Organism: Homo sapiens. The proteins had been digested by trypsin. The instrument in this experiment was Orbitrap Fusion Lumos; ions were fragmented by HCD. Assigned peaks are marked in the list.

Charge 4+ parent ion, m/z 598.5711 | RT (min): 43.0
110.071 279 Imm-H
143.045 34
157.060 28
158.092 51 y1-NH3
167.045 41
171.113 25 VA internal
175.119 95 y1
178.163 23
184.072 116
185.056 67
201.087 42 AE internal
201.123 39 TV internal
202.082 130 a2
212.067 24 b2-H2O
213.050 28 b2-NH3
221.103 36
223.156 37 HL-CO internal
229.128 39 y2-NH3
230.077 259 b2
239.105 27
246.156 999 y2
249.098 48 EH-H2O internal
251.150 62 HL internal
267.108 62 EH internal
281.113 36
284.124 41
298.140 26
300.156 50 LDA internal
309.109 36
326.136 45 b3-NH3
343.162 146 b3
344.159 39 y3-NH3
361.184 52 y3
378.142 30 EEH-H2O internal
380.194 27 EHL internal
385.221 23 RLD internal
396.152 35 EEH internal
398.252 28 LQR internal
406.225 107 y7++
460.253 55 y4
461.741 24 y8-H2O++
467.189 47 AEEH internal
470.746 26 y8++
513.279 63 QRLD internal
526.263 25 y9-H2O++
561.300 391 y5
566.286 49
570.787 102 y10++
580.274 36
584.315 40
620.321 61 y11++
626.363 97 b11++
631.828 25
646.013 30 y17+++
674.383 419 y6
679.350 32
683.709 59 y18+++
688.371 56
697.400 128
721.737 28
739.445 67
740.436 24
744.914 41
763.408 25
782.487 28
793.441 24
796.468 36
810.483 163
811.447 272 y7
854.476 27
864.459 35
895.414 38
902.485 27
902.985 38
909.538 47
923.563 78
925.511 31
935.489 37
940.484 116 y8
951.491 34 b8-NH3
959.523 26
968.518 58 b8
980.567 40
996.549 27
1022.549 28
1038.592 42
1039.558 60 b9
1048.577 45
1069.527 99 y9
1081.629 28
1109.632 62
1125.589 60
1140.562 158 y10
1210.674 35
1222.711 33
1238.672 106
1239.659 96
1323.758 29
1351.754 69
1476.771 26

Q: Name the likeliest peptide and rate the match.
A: NDLLQRLDALVAEEHLTVDAR
Confidence: 99%
Runners-up: none

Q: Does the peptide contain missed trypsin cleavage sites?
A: 1; cleavage was missed after R6.

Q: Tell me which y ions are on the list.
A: y1, y2, y3, y4, y5, y6, y7, y8, y9, y10, y11, y17 and y18.

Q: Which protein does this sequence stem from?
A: ADP-sugar pyrophosphatase (NUDT5, Q9UKK9), residues 176 to 196.